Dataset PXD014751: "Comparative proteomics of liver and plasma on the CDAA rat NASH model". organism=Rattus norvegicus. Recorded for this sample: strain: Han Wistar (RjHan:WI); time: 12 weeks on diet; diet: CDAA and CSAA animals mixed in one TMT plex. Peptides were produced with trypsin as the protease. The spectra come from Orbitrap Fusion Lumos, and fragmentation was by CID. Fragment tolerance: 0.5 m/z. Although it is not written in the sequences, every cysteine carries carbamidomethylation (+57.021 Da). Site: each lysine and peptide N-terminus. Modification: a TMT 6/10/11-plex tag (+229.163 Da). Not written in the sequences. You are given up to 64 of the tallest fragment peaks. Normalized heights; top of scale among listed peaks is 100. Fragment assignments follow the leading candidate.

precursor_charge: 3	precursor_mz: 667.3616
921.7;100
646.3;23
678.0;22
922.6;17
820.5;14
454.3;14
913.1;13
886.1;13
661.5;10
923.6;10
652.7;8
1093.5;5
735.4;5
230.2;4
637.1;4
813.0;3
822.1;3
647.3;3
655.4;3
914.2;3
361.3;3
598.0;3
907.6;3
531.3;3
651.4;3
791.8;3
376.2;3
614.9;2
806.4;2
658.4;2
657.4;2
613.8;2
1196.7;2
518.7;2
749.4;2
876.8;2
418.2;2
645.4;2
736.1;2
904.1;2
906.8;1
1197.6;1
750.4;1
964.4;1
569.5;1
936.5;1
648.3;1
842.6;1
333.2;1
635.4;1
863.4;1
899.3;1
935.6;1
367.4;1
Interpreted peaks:
376.2  y1 +K
820.5  y3 +SK
907.6  y4 +S
454.3  y4 2+
598.0  y7 2+ +GTE
678.0  y8 2+ +C
735.4  y9 2+ +D
791.8  y10 2+ +L
361.3  b1 +M
531.3  b3 +GL
646.3  b4 +D
806.4  b5 +C
1093.5  b8 +GTE
813.0  b11 2+ +SSK
661.5  p-H2O 3+
647.3  b4 isotope
Interpretation: MGLDCGTESSKK
Confidence: 0.99
Mods: only the fixed ones
Formula: C75[13C]12H149N18[15N]3O27S2
Precursor mass error: -2.9 ppm
Intensity explained: 35%
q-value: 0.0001
Source protein: Phosphoglycerate kinase 1 (Pgk1, P16617)
Protein positions: 312-323
Order taken from the database: G6-E8, S10-K11